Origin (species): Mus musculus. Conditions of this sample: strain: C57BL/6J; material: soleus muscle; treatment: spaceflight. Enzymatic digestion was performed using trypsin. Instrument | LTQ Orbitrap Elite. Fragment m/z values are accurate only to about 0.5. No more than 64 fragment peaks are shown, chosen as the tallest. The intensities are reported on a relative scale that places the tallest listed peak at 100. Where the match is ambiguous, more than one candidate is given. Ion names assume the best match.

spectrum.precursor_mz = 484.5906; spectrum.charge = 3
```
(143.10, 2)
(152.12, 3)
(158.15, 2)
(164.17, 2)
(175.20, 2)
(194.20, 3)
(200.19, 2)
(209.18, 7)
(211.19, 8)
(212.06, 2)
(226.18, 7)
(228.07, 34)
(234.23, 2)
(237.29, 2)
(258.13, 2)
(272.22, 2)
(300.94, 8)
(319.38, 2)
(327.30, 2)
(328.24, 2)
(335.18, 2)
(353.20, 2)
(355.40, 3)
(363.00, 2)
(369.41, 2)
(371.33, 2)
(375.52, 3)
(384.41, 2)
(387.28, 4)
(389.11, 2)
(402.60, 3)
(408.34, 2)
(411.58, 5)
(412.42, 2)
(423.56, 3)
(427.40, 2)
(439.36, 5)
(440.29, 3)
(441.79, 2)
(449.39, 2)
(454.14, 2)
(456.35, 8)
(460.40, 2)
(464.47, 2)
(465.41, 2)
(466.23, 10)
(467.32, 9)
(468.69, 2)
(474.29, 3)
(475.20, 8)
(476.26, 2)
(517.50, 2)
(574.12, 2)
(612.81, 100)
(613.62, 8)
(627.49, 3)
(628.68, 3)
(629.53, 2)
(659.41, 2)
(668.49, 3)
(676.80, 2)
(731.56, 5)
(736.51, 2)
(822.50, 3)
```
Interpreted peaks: 175.20 y1+ +R, 355.40 y7++, 612.81 y12++, 474.29 b5+, 211.19 b2-H2O+
Best candidate: VESSARLPDGAPPR
Posterior probability: 0.60
Competing matches: VSAENKYGVGEGLK with an M+1 precursor - 0.05; another sequence or form - 0.35
Observed mass: 1450.750 Da